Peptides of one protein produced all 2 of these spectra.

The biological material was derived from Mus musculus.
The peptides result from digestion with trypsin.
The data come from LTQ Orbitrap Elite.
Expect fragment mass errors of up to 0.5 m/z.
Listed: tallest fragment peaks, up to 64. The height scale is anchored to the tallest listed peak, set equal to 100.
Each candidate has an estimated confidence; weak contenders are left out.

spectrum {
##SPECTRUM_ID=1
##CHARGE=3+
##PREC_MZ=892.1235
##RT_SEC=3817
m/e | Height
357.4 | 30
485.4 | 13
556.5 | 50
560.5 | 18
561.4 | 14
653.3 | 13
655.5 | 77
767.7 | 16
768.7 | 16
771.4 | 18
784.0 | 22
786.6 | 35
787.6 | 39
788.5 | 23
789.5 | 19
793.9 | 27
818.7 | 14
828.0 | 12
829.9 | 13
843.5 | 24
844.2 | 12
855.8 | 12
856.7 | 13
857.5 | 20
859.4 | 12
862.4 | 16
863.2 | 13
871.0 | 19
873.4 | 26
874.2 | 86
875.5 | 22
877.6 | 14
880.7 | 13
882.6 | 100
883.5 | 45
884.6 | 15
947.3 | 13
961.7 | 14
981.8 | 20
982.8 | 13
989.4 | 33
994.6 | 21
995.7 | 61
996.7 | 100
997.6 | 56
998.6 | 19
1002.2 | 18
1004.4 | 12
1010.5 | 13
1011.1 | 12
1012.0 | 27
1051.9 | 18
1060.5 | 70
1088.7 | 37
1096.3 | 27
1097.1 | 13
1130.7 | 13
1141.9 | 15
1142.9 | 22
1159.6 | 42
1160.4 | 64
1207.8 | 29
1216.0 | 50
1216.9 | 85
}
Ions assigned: y3 +LPK = 357.4 | y4 +Q = 485.4 | y5 +A = 556.5 | y6 +V = 655.5 | y7 +I = 768.7 | y8 +N = 882.6 | y9 +V = 981.8 | y10 +C[Carbamidomethyl] = 1141.9 | y14++ = 793.9 | y15++ +V = 843.5 | b7 = 771.4 | b9 +AF = 989.4 | b10 +V = 1088.7 | b14++ = 767.7 | b18++ = 1010.5 | b19++ +V = 1060.5 | b21++ +AQ = 1159.6 | b22++ +L = 1216.0 | y8 isotope = 883.5 | y9 isotope = 982.8
Proposed peptide: KLQQSGEAFVQDDSC[Carbamidomethyl]VNIVAQLPK
Probability: 0.99

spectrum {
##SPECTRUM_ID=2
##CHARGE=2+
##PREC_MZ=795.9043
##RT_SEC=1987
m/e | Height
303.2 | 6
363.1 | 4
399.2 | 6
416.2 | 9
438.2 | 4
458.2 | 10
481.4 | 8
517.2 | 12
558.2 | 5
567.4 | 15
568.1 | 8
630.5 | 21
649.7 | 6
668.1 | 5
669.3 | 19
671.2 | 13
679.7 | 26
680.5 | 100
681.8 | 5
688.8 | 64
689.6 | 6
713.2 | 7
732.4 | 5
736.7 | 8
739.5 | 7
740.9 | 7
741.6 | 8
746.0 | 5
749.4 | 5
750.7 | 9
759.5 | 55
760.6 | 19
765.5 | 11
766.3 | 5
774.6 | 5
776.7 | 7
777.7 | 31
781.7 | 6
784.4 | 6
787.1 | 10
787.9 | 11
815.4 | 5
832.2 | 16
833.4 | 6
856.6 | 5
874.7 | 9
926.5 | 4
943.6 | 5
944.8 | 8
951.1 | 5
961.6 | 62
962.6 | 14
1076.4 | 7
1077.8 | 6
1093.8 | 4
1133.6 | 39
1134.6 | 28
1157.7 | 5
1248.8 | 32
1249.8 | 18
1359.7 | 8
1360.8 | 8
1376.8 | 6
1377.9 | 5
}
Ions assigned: y2 +KR = 303.2 | y3 +I = 416.2 | y4 +T = 517.2 | y5 +L = 630.5 | y6 +E = 759.5 | y7 +D = 874.7 | y8 +S = 961.6 | y10 +GD = 1133.6 | y10++ = 567.4 | y11 +D = 1248.8 | y12 +Q = 1376.8 | y12++ = 688.8 | b4 = 458.2 | b8 = 832.2 | y3-NH3 = 399.2 | y6-H2O = 741.6 | y7-H2O = 856.6 | y12-NH3 = 1359.7 | b8-NH3 = 815.4 | b11-H2O = 1157.7 | precursor-H2O++ = 787.1 | y6 isotope = 760.6 | b8 isotope = 833.4 | y8 isotope = 962.6 | y10 isotope = 1134.6 | y11 isotope = 1249.8 | y12-NH3 isotope = 1360.8 | y12 isotope = 1377.9
Proposed peptide: TIQDGDSDELTIKR
Probability: 0.99

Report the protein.
Lysine-specific demethylase 3A (Kdm3a, Q6PCM1).

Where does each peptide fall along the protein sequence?
KLQQSGEAFVQDDSCVNIVAQLPK (522-545), TIQDGDSDELTIKR (1151-1164).

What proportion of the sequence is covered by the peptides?
Sequence coverage: 38/1323 residues, 3%.